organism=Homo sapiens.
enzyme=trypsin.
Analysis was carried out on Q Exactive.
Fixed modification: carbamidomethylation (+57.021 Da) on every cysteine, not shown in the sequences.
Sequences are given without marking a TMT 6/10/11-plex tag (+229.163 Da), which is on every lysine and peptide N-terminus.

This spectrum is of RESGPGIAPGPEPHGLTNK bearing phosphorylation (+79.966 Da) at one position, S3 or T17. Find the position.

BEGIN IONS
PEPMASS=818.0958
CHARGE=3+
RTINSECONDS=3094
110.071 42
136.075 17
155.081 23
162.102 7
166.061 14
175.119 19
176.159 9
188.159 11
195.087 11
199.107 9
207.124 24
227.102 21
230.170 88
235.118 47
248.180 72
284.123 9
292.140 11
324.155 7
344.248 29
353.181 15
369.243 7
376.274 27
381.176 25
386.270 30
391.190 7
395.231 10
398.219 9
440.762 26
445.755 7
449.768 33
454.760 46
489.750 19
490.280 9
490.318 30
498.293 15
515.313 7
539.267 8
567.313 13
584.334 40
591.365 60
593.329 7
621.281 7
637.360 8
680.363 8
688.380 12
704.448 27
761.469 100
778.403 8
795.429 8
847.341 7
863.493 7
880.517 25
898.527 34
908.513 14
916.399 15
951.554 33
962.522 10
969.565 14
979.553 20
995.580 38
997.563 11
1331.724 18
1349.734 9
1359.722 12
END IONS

S3 fits y3 at 591.365, y5 at 761.469 and y7 at 995.580; the alternative, T17, fails to. Position of the modification: S3. Written out: RES[+79.9663]GPGIAPGPEPHGLTNK.

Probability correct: 99%
Peak assignments: 110.07 (immonium H), 155.08 (internal GP), 195.09 (internal HG), 199.11 (internal PE-28), 207.12 (internal PH-28), 227.10 (internal PE), 230.17 (whole tag), 235.12 (internal PH), 284.12 (internal GPE), 292.14 (internal PHG), 324.16 (internal PEP), 376.27 (y1), 381.18 (internal PGPE), 386.27 (b1), 398.22 (b6-98(2+)), 440.76 (y6-18(2+)), 449.77 (y6(2+)), 454.76 (b7-98(2+)), 490.28 (b8-98(2+)), 490.32 (y2), 498.29 (y7(2+)), 515.31 (b2), 539.27 (b8(2+)), 567.31 (b10-98(2+)), 584.33 (b3-98), 591.37 (y3), 680.36 (b12-98(2+)), 688.38 (y11(2+)), 704.45 (y4), 761.47 (y5), 795.43 (b6-98), 880.52 (y6-18), 898.53 (y6), 908.51 (b7-98), 979.55 (b8-98), 995.58 (y7), 1359.72 (b12-98)